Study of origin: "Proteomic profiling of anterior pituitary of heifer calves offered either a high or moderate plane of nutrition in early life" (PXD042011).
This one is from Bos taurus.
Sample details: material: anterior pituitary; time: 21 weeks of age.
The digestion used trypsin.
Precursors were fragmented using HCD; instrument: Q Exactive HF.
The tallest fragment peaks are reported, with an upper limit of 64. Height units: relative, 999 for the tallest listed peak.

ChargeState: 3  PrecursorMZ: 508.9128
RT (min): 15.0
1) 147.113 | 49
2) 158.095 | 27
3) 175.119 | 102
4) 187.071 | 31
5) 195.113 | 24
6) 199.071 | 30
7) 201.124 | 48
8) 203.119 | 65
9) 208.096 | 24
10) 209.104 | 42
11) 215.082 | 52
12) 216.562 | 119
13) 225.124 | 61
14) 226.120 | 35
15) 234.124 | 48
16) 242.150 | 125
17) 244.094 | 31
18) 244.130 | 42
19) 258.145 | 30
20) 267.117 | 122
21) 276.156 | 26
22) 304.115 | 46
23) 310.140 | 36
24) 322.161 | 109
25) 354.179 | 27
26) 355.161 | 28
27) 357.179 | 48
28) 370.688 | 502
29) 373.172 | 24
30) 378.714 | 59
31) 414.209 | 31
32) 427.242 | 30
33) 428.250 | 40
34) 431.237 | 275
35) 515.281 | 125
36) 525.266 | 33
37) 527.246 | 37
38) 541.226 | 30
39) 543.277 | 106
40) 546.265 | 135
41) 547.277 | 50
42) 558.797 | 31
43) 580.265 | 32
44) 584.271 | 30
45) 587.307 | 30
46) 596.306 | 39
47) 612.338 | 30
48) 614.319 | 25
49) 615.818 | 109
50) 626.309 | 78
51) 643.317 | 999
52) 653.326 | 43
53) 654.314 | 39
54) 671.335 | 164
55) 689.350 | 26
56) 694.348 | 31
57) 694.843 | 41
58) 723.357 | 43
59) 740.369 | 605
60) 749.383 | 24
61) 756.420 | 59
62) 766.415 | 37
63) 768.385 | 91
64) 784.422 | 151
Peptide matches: {"M[Oxidation]FGGPGTASRPSSTR": 0.90}
Modified residues: oxidation on M1 | Formula: C62H101N21O22S | Precursor error: +1.0 ppm | Intensity explained: 14% | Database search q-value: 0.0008 | Protein's organism: Bos taurus
Peak identities:
  158.095 y1-NH3
  175.119 y1
  267.117 a2
  431.237 y8++
  547.277 y5
  558.797 y11++
  587.307 y12++
  615.818 y13++
  689.350 y14++